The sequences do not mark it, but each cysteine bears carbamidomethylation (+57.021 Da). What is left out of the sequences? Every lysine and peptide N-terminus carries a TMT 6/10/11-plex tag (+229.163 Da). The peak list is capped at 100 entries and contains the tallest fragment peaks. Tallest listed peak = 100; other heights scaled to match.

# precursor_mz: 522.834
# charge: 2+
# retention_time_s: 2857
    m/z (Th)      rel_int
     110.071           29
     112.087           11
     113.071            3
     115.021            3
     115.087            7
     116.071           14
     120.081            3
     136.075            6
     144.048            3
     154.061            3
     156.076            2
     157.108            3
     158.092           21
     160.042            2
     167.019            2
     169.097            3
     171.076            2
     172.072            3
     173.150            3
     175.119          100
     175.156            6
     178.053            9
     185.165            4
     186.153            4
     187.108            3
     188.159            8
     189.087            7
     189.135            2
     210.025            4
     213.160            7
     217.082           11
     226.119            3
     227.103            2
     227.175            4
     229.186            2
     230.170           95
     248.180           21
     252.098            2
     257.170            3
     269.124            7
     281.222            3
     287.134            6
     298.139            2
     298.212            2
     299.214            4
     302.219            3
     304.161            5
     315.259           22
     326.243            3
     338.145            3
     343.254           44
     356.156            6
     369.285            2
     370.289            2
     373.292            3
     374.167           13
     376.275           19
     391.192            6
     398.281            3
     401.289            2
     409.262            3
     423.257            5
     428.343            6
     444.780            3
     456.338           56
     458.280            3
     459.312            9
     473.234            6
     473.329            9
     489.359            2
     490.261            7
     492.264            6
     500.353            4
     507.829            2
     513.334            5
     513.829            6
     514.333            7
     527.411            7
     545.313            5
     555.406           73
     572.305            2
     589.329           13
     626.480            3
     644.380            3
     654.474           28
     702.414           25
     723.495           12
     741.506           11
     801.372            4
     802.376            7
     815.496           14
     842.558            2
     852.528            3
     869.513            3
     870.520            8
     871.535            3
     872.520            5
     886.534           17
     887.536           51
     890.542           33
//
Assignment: LLVVSER 99%
Molecular formula: C44[13C]4H86N11[15N]O13
Cleavages seen: 6 of 6
Observed mass: 1043.653 Da
Order not shown by the fragments: none
Matched peaks:
- 112.087: imm R-NH3
- 157.108: y1-H2O+
- 158.092: y1-NH3+
- 169.097: int. VS-H2O
- 175.119: y1+
- 185.165: int. LV-CO
- 187.108: int. VS
- 189.087: int. SE-CO
- 213.160: int. LV
- 217.082: int. SE
- 230.170: whole tag
- 287.134: y2-NH3+
- 304.161: y2+
- 315.259: a1+
- 343.254: b1+
- 374.167: y3-NH3+
- 391.192: y3+
- 428.343: a2+
- 456.338: b2+
- 473.234: y4-NH3+
- 490.261: y4+
- 513.829: p-H2O++
- 514.333: p-H2O++ 13C
- 527.411: a3+
- 555.406: b3+
- 572.305: y5-NH3+
- 589.329: y5+
- 626.480: a4+
- 654.474: b4+
- 702.414: y6+
- 723.495: b5-H2O+
- 741.506: b5+

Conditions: Peptides were produced with trypsin as the protease.